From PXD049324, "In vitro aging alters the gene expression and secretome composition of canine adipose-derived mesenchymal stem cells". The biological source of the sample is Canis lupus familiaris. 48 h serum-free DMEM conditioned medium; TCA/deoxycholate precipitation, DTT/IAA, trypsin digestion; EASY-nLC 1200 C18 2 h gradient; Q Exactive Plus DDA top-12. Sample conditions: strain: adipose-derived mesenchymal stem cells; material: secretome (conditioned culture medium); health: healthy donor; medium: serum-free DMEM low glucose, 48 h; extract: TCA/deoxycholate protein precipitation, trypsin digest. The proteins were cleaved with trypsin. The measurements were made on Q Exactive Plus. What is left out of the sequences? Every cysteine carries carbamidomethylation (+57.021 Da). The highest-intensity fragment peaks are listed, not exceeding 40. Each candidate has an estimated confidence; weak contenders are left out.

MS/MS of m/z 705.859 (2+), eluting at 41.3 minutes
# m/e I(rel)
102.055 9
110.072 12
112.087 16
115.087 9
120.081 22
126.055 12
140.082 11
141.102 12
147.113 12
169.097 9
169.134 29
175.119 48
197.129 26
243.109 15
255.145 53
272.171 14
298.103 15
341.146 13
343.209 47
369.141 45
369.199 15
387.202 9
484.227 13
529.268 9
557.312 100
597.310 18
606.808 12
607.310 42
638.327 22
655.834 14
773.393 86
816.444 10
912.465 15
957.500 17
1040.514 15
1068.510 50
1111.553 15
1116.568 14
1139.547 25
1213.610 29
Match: [Gln->pyro-Glu]-QADALRPFGEAPR
How sure: high, 99%
Could also be: none found
PTMs: cyclisation to pyroglutamate on the N-terminus
Bonds covered: 7 of 12
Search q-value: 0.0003
Stretches of unproven order: Q1-D3, L5-R6, P7-F8, G9-E10
Labelled peaks: 175.119 = y1, 272.171 = y2, 343.209 = y3, 529.268 = y5, 773.393 = y7, 387.202 = y7^2, 557.312 = y10^2, 298.103 = b3, 369.141 = b4, 638.327 = b6, 1068.510 = b10, 1139.547 = b11, 255.145 = y2-17, 912.465 = y8-17, 341.146 = a4, 1040.514 = a10, 1111.553 = a11, 141.102 = internal-AP-28, 169.097 = internal-AP, 102.055 = E immonium, 112.087 = R-17 immonium, 120.081 = F immonium